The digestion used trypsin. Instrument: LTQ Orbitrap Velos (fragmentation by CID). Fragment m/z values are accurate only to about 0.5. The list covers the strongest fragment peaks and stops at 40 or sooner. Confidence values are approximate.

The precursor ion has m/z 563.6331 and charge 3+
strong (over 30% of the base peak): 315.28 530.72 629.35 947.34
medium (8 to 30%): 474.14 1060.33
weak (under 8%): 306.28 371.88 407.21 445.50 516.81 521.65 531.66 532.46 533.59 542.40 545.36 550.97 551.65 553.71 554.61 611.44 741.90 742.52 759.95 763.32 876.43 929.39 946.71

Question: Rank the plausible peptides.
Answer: GLGEQYDIAIPSGQLK - 99%

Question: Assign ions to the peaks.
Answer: 315.28 y6^2 | 371.88 y7^2 | 474.14 b9^2 | 530.72 b10^2 | 532.46 y5 | 533.59 y5 13C | 611.44 y6-H2O | 629.35 y6 | 742.52 y7 | 763.32 b7 | 876.43 b8 | 929.39 b9-H2O | 947.34 b9 | 1060.33 b10

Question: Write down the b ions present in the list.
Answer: b7, b8, b9 and b10.

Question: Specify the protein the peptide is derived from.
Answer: rhamnogalacturonan endolyase (BN1708_000852, A0A0G4M7R6), residues 1141 to 1156 (other genes whose proteins hold it: 3).

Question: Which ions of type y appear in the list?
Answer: y5, y6 and y7.